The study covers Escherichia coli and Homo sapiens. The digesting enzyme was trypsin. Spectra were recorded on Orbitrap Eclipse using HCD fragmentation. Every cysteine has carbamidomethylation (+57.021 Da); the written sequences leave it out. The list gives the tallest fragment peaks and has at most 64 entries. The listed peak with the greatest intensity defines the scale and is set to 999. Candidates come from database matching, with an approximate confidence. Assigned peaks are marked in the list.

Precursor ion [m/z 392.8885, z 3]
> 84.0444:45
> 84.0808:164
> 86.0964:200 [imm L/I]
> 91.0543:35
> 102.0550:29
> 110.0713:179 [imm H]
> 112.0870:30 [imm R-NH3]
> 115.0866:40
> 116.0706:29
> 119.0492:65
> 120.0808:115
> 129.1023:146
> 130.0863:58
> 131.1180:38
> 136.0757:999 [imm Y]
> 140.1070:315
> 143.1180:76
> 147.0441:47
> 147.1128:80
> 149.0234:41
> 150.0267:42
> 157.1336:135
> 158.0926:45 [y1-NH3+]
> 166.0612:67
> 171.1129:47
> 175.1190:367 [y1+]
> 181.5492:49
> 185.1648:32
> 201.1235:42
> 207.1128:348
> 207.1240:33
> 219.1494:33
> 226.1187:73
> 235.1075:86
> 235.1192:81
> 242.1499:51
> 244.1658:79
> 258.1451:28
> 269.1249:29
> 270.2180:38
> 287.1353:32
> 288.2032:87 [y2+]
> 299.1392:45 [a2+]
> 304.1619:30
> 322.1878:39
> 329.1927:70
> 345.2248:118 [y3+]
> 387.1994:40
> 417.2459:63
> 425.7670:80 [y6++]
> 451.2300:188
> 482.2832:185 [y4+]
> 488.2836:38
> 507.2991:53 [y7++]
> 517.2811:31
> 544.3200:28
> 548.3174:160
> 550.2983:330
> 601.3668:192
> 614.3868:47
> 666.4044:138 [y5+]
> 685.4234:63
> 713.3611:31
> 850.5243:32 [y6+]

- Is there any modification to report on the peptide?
  Yes, it is modified: propionylation on K3 and propionylation on K4.

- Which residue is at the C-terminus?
  Arginine (R).

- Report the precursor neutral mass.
  1175.644 Da [(m/z − 1.00728) × 3].

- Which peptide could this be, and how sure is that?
  YYK(prop)K(prop)HGIR, 90%

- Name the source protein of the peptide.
  Aconitate hydratase, mitochondrial (ACO2, Q99798, Homo sapiens), residues 649 to 656.

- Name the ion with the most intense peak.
  That peak, m/z 136.0757, is imm Y: the immonium ion of tyrosine.